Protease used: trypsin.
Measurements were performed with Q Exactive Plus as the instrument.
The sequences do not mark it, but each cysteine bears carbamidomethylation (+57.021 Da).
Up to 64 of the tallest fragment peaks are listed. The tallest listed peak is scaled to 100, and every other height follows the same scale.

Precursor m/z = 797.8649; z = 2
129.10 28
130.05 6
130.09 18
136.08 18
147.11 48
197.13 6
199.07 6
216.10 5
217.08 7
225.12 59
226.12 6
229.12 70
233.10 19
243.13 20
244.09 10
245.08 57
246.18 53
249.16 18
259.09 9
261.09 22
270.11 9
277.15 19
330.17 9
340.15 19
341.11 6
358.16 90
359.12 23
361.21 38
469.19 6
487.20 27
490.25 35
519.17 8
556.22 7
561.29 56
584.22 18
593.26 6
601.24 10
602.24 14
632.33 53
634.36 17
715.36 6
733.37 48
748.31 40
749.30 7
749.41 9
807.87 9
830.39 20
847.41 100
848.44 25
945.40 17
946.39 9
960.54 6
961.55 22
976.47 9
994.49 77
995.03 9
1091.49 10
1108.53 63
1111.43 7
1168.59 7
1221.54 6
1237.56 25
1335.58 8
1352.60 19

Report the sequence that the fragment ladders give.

Precursor m/z 797.8649, charge 2+, neutral mass 1593.715 Da.

y ladder from the C-terminus, baseline water + proton = 19.018:
y1 147.11: +128.09 = K
y2 246.18: +99.07 = V
y3 361.21: +115.03 = D
y4 490.25: +129.04 = E
y5 561.29: +71.04 = A
y6 632.33: +71.04 = A
y7 733.37: +101.04 = T
y8 847.41: +114.04 = N
y9 994.49: +147.08 = F
y10 1108.53: +114.04 = N
y11 1237.56: +129.03 = E
y12 1352.60: +115.04 = D
Intact peptide (MH+) less the final y ion: 242.12 = a gap consistent with E + L/I, or K + N

b ladder as read from the N-terminus, with a proton (1.007) as the base:
b1 130.05: +129.04 = perhaps E
b2 243.13: +113.08 = L/I
b3 358.16: +115.03 = D
b4 487.20: +129.04 = E
b5 601.24: +114.04 = N
b6 748.31: +147.07 = F

These singly charged ions give only part of the sequence: <gap 129.04>LDENFNTAAEDVK. L = Leu or Ile.

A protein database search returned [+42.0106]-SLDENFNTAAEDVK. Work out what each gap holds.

- [+42.0106]-S: calculated 129.043, observed 129.04
The peptide's calculated mass is 1593.716 Da.

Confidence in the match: firm, 99%
Peak identities:
129.10	y1-H2O
130.05	b1
130.09	y1-NH3
147.11	y1
216.10	NT internal
217.08	DE-CO internal
225.12	b2-H2O
229.12	LD internal
243.13	b2
244.09	EN internal
245.08	DE internal
246.18	y2
330.17	a3
340.15	b3-H2O
341.11	DEN-H2O internal
358.16	b3
359.12	DEN internal
361.21	y3
469.19	b4-H2O
487.20	b4
490.25	y4
561.29	y5
584.22	b5-NH3
601.24	b5
632.33	y6
715.36	y7-H2O
733.37	y7
748.31	b6
830.39	y8-NH3
847.41	y8
945.40	b8-H2O
946.39	b8-NH3
976.47	y9-H2O
994.49	y9
1091.49	y10-NH3
1108.53	y10
1237.56	y11
1335.58	y12-NH3
1352.60	y12